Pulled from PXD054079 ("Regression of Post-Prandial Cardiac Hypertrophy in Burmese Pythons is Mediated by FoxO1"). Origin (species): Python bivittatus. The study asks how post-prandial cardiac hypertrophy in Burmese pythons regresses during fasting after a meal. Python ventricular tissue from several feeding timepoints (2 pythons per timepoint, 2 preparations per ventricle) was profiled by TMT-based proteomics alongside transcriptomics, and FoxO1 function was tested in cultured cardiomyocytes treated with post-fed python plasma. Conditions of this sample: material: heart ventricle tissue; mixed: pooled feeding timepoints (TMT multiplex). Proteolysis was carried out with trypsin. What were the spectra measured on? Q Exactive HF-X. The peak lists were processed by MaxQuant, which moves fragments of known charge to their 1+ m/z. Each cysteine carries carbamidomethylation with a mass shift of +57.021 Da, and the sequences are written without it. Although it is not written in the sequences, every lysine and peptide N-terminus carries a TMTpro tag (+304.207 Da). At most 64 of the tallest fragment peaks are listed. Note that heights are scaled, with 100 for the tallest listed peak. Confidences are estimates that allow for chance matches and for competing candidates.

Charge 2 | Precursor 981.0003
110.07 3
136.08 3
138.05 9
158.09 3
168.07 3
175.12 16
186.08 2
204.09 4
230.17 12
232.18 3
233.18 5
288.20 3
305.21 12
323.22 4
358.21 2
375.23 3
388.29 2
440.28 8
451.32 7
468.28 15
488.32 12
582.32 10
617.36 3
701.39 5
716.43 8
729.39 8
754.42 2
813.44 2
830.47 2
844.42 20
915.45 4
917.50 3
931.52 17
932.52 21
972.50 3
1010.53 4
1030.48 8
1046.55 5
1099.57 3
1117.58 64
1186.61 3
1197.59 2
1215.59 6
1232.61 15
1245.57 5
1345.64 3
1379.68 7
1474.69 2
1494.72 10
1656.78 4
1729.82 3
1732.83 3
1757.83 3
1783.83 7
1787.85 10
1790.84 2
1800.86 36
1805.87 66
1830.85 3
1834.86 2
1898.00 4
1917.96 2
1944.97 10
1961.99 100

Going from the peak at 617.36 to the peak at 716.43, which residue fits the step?
The difference is 99.07, which corresponds to valine (V), residue mass 99.07.

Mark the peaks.
y_1 = 175.12; y_2 = 288.20; y_3 = 375.23; y_4 = 488.32; y_5 = 617.36; y_6 = 716.43; y_7 = 830.47; y_8 = 931.52; y_9 = 1046.55; y_10 = 1117.58; y_11 = 1232.61; y_12 = 1379.68; b_1 = 468.28; b_2 = 582.32; b_3 = 729.39; b_4 = 844.42; b_5 = 915.45; b_6 = 1030.48; b_8 = 1245.57; y_1-NH3 = 158.09; y_3-NH3 = 358.21; y_7-NH3 = 813.44; y_10-H2O = 1099.57; y_11-NH3 = 1215.59; b_12-NH3 = 1656.78; a_1 = 440.28; a_3 = 701.39; parent-NH3^2+ = 972.50; immonium Y = 136.08; whole tag = 305.21

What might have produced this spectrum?
YNFN(deam)ADTNVELSLR - almost certain

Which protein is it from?
Sorbin and SH3 domain-containing protein 2 isoform X1 (SORBS2, A0A9F5MUI1), residues 781 to 794.

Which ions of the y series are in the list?
y1, y2, y3, y4, y5, y6, y7, y8, y9, y10, y11 and y12.

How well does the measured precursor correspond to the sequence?
That is an error of -0.1 ppm, since the calculated m/z is 981.0004.

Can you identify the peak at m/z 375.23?
The peak at m/z 375.23 is assigned to y_3, which represents the last 3 residues (SLR), charge 1+.